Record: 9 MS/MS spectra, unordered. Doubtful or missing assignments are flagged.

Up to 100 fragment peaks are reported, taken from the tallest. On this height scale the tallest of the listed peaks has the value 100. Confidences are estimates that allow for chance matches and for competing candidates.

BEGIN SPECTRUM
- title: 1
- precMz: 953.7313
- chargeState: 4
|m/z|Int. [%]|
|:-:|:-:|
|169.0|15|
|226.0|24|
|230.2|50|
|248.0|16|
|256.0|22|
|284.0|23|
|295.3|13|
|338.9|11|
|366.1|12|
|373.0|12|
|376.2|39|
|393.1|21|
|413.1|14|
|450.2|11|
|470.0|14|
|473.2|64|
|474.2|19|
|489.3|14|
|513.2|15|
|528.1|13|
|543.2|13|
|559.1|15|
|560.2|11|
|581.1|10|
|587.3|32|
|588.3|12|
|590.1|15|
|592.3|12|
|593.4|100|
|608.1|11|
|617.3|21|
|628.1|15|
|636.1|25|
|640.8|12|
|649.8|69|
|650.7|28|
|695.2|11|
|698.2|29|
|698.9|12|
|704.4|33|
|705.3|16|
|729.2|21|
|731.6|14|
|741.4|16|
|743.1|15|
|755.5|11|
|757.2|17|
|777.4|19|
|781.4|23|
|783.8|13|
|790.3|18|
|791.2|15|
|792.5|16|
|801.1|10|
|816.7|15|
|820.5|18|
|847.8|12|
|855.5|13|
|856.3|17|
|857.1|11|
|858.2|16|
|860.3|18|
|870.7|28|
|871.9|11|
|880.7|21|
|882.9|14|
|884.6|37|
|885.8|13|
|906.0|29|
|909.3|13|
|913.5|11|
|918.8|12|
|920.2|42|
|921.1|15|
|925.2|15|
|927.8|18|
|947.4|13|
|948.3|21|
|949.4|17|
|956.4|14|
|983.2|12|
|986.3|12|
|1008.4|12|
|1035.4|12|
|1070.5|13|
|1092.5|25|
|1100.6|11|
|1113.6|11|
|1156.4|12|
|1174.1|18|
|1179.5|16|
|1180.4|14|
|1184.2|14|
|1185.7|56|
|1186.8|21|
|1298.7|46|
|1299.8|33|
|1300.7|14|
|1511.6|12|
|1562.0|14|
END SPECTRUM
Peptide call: (tmt)-K(tmt)PSLVSDLPWEGAAPQS(ph)PSFSGSEDSGSPK(tmt), fair; or (tmt)-K(tmt)PSLVSDLPWEGAAPQSPS(ph)FSGSEDSGSPK(tmt), speculative; or (tmt)-K(tmt)PSLVSDLPWEGAAPQSPSFS(ph)GSEDSGSPK(tmt), speculative
Same sequence; the site is what is uncertain.
Species: Homo sapiens
Identified fragments (top candidate): y1 (376.2), y2 (473.2), y2 M+1 (474.2), b1 (587.3), b1 M+1 (588.3), b7 2+ (593.4), y4 (617.3), b8 2+ (649.8), y5 (704.4), y5 M+1 (705.3), b12 2+ or b4 (884.6), b13 2+ (920.2), y7 (948.3), y8 (1035.4), y9 (1092.5), y10 (1179.5), y10 M+1 (1180.4), b7 (1185.7), b7 M+1 (1186.8), b8 (1298.7), b8 M+1 (1299.8)

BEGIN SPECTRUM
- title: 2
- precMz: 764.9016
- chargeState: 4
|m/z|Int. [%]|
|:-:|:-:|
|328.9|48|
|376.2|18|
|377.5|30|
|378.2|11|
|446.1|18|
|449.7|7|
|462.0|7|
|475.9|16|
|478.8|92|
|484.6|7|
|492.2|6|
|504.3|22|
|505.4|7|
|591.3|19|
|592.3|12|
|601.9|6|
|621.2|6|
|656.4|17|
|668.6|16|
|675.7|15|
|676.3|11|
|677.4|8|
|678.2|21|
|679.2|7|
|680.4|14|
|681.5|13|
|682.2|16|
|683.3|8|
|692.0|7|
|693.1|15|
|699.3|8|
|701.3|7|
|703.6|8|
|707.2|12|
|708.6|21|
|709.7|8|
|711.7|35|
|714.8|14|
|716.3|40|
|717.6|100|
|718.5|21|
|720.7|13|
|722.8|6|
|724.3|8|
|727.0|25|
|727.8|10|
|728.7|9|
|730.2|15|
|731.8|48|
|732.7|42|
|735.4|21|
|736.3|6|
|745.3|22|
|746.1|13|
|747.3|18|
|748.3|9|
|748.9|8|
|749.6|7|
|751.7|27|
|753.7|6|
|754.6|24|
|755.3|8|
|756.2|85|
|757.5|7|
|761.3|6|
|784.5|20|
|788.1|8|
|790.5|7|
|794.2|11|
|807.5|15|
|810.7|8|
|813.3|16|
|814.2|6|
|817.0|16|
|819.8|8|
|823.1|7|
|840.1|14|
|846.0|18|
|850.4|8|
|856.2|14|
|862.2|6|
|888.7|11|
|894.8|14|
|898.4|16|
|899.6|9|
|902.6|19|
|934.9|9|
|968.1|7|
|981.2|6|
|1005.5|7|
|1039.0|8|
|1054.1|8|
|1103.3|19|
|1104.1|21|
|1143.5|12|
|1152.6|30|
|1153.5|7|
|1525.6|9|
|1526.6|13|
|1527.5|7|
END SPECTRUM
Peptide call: (tmt)-K(tmt)S(ph)PVGK(tmt)S(ph)PPSTGSTYGSSQK(tmt), fair; or (tmt)-K(tmt)S(ph)PVGK(tmt)SPPS(ph)TGSTYGSSQK(tmt), speculative
Same sequence; the site is what is uncertain.
Species: Homo sapiens
Identified fragments (top candidate): b2-H3PO4 2+ (328.9), y1 (376.2), y6 2+ (449.7), b4 2+ (475.9), b7-H3PO4 3+ (478.8), y2 (504.3), y2 M+1 (505.4), y3 (591.3), b2-H3PO4 (656.4), y12 2+ (714.8), b7-H3PO4 2+ (717.6), y5 (735.4), y5 M+1 (736.3), y6 (898.4), y6 M+1 (899.6), y16-H3PO4 2+ (1005.5), y16 2+ (1054.1), y18-H3PO4 2+ or y17 2+ (1103.3), y9 (1143.5), y13 (1525.6)

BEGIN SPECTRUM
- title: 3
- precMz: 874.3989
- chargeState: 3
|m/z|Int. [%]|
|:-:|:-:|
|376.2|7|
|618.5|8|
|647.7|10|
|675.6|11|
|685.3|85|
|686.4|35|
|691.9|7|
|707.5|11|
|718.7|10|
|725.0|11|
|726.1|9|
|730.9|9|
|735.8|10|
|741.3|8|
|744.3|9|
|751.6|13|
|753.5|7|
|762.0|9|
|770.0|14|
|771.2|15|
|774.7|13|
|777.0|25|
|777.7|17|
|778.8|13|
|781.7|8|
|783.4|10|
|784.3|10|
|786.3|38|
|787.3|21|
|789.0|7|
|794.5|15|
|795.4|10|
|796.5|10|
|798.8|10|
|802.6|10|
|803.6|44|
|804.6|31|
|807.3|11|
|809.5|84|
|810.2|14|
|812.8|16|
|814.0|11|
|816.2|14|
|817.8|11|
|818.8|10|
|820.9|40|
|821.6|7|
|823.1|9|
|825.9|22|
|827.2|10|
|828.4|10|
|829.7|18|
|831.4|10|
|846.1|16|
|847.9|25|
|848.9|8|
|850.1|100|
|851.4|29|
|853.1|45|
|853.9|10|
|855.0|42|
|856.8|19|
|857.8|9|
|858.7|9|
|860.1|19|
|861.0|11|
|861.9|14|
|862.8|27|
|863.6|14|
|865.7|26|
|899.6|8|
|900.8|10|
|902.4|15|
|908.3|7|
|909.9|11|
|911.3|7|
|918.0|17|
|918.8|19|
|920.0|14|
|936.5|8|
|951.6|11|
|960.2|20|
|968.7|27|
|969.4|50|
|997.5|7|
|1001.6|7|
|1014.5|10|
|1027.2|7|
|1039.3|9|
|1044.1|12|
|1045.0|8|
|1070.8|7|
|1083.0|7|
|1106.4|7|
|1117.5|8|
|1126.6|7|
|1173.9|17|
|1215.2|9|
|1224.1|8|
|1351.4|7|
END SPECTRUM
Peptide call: unassigned

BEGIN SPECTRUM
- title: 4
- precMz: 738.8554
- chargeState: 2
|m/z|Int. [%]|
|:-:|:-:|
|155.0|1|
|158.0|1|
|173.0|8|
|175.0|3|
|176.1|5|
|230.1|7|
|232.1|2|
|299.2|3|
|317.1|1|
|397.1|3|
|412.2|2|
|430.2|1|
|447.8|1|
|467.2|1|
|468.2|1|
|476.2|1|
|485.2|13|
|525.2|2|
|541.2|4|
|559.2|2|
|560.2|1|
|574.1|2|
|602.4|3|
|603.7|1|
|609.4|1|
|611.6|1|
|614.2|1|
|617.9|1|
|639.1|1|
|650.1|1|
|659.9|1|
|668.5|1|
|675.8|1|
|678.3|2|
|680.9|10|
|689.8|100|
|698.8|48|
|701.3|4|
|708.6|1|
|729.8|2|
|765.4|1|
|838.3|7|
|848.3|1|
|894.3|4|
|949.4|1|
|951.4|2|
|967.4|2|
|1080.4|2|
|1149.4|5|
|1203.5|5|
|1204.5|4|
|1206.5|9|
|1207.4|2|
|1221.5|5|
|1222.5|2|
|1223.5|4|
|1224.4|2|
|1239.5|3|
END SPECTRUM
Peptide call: (tmt)-S(ph)LEHSEGPVGR, firm
Formula: C56[13C]4H99N17[15N]O23P
Species: Homo sapiens
Identified fragments: y1 (175.0), y2 (232.1), b1 (397.1), b2-H3PO4 (412.2), y5 (485.2), b3-H3PO4 (541.2), b4-H3PO4 (678.3), prec-H3PO4 2+ (689.8), y7 (701.3), prec-H2O 2+ (729.8), b5-H3PO4 (765.4), y8 (838.3), b6-H3PO4 (894.3), b7-H3PO4 (951.4), y9 (967.4), y10 (1080.4)

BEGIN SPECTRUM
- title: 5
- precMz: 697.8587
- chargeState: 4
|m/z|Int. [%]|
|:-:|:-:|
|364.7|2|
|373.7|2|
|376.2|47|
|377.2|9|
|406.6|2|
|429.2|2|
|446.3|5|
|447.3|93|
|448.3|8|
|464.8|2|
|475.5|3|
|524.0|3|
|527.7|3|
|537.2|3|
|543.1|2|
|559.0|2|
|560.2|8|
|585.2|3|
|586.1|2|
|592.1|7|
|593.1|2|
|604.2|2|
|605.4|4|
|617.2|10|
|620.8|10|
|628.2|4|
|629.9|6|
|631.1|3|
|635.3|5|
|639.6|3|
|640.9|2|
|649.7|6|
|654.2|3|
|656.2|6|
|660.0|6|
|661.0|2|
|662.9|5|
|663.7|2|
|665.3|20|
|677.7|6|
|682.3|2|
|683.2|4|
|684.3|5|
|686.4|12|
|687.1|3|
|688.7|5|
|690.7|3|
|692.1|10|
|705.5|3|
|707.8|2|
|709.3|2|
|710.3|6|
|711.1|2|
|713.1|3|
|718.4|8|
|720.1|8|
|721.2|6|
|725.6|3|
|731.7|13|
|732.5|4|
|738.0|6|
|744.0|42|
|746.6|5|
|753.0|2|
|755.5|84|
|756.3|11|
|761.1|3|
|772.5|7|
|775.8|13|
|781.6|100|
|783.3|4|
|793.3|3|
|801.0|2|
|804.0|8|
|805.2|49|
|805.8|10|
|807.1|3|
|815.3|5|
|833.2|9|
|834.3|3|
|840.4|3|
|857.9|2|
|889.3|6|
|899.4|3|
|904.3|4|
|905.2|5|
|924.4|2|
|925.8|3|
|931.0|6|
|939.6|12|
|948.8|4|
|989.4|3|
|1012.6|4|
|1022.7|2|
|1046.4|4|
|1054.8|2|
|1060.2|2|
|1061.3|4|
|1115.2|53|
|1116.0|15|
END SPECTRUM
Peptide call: (tmt)-S(ph)ITVTQDEGIRPSTTM(ox)EGLAK(tmt), fair; or (tmt)-SIT(ph)VTQDEGIRPSTTM(ox)EGLAK(tmt), speculative; or (tmt)-SITVT(ph)QDEGIRPSTTM(ox)EGLAK(tmt), speculative
Same sequence; the site is what is uncertain.
Species: Homo sapiens
Identified fragments (top candidate): y1 (376.2), y1 M+1 (377.2), y2 (447.3), y2 M+1 (448.3), y4 (617.2), b9 2+ (620.8), b4 (710.3), b4 M+1 (711.1), b11 2+ (755.5), b15-H3PO4 2+ (899.4), b6 or b15-H2O 2+ (939.6), b18 2+ (1115.2)

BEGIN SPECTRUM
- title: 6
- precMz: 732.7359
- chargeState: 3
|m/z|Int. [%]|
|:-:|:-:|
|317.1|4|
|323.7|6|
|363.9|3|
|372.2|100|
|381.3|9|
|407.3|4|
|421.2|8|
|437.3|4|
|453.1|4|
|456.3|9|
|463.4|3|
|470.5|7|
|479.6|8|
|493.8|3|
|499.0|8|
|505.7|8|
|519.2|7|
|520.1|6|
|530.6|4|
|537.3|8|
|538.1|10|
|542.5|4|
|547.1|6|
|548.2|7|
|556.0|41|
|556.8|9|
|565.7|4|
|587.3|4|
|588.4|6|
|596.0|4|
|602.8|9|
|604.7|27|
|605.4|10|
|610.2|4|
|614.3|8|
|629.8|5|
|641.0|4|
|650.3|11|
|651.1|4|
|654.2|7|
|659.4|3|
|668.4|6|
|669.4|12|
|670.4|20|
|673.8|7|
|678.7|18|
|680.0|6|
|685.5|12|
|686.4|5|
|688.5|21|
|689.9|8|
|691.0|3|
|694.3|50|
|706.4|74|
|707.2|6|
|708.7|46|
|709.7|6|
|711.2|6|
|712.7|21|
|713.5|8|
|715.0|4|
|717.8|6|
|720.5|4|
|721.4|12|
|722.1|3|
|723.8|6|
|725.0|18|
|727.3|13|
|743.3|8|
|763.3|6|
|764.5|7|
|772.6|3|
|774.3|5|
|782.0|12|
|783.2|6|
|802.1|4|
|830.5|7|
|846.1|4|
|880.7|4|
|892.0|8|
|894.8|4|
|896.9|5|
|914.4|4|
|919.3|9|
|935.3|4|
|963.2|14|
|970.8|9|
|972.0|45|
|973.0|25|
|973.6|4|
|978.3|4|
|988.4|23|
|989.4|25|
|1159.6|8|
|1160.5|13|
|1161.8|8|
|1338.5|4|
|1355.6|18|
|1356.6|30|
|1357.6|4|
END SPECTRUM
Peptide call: (tmt)-SK(tmt)S(ph)PVGNPQLIQFSR, good
Formula: C89[13C]8H161N24[15N]2O29P
Species: Homo sapiens
Identified fragments: b1 (317.1), b3-H3PO4 2+ (372.2), b3 2+ or b4-H3PO4 2+ (421.2), y4 (537.3), b7-H3PO4 2+ (556.0), b7 2+ or b8-H3PO4 2+ (604.7), y11 2+ (629.8), y5 (650.3), b9-H3PO4 2+ (668.4), y12-H2O 2+ (669.4), y12 2+ (678.7), b9-H2O 2+ or b9-NH3 2+ (708.7), y13-H3PO4 2+ (712.7), b10-H3PO4 2+ (725.0), b3-H3PO4 (743.3), y6 (763.3), b11 2+ (830.5), b13-H3PO4 2+ (919.3), y8 (988.4), y10 (1159.6), y12 (1355.6)

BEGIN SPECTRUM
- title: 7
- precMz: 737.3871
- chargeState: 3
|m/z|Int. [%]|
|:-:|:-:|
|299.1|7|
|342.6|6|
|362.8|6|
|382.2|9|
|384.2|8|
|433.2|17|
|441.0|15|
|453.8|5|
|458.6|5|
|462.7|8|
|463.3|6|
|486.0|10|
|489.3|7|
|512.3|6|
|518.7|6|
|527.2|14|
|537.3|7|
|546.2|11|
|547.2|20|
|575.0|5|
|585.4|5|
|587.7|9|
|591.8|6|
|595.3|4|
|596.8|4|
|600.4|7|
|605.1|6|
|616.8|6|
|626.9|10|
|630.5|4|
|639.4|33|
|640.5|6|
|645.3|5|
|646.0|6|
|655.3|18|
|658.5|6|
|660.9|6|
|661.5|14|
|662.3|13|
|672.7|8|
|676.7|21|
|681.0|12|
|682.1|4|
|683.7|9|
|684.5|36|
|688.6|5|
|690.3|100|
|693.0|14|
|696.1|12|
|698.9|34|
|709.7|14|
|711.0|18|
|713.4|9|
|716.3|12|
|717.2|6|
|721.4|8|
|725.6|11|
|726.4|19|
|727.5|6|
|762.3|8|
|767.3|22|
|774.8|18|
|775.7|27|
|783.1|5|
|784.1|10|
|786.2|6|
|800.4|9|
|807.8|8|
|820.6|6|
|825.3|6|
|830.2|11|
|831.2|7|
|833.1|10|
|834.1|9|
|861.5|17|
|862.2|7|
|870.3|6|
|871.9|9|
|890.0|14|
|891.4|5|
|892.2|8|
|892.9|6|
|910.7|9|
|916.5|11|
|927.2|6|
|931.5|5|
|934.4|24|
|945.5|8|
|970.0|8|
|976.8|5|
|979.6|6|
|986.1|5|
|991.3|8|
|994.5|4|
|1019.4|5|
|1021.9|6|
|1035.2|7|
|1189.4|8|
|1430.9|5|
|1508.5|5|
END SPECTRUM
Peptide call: (tmt)-VTS(ph)RGPDEEAVVDLGK(tmt), fair; or (tmt)-VT(ph)SRGPDEEAVVDLGK(tmt), speculative
Same sequence; the site is what is uncertain.
Identified fragments (top candidate): y2 (433.2), b7-H3PO4 2+ (462.7), b8-H3PO4 2+ (527.2), y3 (546.2), b9-H3PO4 2+ (591.8), y4 (661.5), b10 2+ or b11-H3PO4 2+ (676.7), b12 2+ (775.7), b13-H3PO4 2+ (784.1), b13 2+ (833.1)

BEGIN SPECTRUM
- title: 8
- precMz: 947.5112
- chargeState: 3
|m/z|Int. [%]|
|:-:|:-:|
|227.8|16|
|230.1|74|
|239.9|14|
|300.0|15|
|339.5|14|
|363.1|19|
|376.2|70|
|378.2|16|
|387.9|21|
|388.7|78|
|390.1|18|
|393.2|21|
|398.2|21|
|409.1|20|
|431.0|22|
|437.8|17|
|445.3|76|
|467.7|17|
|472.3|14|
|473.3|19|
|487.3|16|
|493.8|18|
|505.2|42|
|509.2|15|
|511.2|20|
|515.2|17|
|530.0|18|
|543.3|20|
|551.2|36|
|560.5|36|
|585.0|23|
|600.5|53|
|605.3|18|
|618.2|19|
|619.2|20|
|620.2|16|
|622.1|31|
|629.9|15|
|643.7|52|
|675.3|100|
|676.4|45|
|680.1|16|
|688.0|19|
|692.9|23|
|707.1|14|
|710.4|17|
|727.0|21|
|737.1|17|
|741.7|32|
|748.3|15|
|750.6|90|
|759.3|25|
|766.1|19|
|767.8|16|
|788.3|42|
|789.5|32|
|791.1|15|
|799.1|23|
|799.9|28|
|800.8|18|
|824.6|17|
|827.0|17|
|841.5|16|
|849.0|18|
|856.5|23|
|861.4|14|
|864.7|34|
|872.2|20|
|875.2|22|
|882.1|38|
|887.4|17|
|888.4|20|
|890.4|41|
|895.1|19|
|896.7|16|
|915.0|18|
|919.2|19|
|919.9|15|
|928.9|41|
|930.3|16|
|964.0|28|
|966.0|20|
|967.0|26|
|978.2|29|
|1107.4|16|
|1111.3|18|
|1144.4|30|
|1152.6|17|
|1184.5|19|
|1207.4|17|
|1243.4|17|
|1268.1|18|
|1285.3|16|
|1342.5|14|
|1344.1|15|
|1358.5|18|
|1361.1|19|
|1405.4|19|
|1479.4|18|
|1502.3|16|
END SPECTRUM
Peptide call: (tmt)-ASRYS(ph)IPDLAVDVEQVIGLEK(tmt), fair; or (tmt)-AS(ph)RYSIPDLAVDVEQVIGLEK(tmt), speculative
Same sequence; the site is what is uncertain.
Species: Homo sapiens
Identified fragments (top candidate): y1 (376.2), b5-H3PO4 2+ (388.7), b5 2+ (437.8), b6-H3PO4 2+ (445.3), y2-H2O (487.3), b7-H3PO4 2+ (493.8), y2 (505.2), b8-H3PO4 2+ (551.2), b8 2+ (600.5), y3 (618.2), b10-H3PO4 2+ (643.7), y4 (675.3), y4 M+1 (676.4), y10 2+ (680.1), b11 2+ (741.7), b12-H3PO4 2+ (750.6), y5 (788.3), b13 2+ (849.0), b14-H3PO4 2+ (864.7), y6 (887.4), prec-H3PO4 3+ (915.0), b15-H3PO4 2+ (928.9), b16-H3PO4 2+ (978.2), y8 (1144.4), y10 (1358.5)

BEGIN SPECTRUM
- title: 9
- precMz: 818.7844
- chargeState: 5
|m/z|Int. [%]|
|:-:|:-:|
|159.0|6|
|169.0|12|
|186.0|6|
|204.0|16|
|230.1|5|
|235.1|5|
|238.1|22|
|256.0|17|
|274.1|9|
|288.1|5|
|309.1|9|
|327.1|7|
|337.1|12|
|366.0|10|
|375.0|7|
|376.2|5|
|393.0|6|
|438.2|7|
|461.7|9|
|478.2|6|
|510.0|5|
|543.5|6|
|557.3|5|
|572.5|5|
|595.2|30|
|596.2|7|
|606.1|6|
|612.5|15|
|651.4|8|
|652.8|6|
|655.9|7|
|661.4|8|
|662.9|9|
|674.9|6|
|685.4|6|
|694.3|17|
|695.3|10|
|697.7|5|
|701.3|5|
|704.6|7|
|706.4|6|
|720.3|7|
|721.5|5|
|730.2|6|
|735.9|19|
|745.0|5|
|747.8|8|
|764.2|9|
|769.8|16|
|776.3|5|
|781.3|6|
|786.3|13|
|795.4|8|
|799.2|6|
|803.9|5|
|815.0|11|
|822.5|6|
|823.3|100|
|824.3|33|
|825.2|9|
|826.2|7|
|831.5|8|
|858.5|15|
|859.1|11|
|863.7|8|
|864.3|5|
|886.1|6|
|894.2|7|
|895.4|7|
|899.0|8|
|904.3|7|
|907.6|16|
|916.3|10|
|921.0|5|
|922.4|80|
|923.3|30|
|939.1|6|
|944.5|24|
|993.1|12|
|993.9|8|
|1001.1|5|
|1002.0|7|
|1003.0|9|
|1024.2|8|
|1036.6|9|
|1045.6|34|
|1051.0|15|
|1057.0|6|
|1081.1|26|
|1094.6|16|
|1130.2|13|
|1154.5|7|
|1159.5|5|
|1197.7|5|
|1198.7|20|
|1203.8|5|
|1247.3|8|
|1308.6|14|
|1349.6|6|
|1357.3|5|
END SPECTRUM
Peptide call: (tmt)-YSDVEVPASVTGYSFASDGDSGTC(cam)SPLRHS(ph)FQK(tmt), fair; or (tmt)-YSDVEVPASVTGYSFASDGDSGTC(cam)S(ph)PLRHSFQK(tmt), speculative
Same sequence; the site is what is uncertain.
Species: Homo sapiens
Identified fragments (top candidate): y1 (376.2), b1 (393.0), b6 2+ (461.7), b3 (595.2), b3 M+1 (596.2), y3 (651.4), y9-H3PO4 2+ (655.9), b4 (694.3), b4 M+1 (695.3), y4-H3PO4 (720.3), y10-H3PO4 2+ (735.9), y11-H3PO4 2+ (786.3), b5 (823.3), b5 M+1 (824.3), y13-H3PO4 2+ (858.5), y13 2+ (907.6), b6 (922.4), b6 M+1 (923.3), y15-H3PO4 2+ (944.5), y16-H3PO4 2+ (1002.0), y17-H3PO4 2+ (1045.6), y16 2+ (1051.0), y18-H3PO4 2+ (1081.1), y17 2+ or y6-NH3 (1094.6), y18 2+ or b20-H2O 2+ (1130.2), y19-H3PO4 2+ (1154.5), b9-H2O (1159.5), y20 2+ (1247.3), y22 2+ (1357.3)

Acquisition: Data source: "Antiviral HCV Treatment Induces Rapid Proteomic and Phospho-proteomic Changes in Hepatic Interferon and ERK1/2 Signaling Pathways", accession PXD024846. Sample origin: Homo sapiens. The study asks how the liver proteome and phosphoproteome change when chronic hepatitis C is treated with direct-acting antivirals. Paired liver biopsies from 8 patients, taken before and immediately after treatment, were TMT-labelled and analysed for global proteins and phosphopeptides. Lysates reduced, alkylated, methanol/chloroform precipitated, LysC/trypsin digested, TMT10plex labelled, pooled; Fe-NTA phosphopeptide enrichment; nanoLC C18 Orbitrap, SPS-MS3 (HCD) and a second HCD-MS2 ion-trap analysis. Mass spectrometer used: Orbitrap Fusion. Low-resolution MS/MS; allow 0.5 m/z on fragment masses.